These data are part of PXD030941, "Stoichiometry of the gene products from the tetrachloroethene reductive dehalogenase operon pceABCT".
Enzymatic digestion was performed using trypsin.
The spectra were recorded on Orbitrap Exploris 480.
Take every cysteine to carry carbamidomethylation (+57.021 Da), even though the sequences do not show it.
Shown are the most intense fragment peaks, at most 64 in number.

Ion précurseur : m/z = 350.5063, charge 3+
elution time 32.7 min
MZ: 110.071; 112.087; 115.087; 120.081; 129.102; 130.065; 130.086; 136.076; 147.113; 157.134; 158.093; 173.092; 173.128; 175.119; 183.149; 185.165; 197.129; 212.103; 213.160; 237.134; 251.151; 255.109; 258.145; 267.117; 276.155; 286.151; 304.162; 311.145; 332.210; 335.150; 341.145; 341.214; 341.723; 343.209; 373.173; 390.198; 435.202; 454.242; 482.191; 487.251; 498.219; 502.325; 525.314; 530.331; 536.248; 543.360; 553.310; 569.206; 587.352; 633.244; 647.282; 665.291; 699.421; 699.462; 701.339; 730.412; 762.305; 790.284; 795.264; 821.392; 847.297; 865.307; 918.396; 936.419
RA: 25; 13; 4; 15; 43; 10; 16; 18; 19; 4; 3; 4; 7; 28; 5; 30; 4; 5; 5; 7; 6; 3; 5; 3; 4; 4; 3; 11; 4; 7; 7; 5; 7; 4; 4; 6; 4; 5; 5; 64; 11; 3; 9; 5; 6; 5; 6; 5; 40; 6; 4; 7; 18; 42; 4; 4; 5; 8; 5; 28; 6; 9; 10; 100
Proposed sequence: IDRETMER, 0.99
Modified residues: none
Mass error: -0.1 ppm
Share of listed intensity explained: 26%
Bonds covered: 7 of 7
Precursor neutral mass: 1048.497 Da
Explained peaks:
y7+: 936.419
y1+: 175.119
y6+: 821.392
immonium R-NH3: 112.087
y5+: 665.291
y4+: 536.248
y5-H2O+: 647.282
y3+: 435.202
y2-H2O+: 286.151
y1-NH3+: 158.093
y2+: 304.162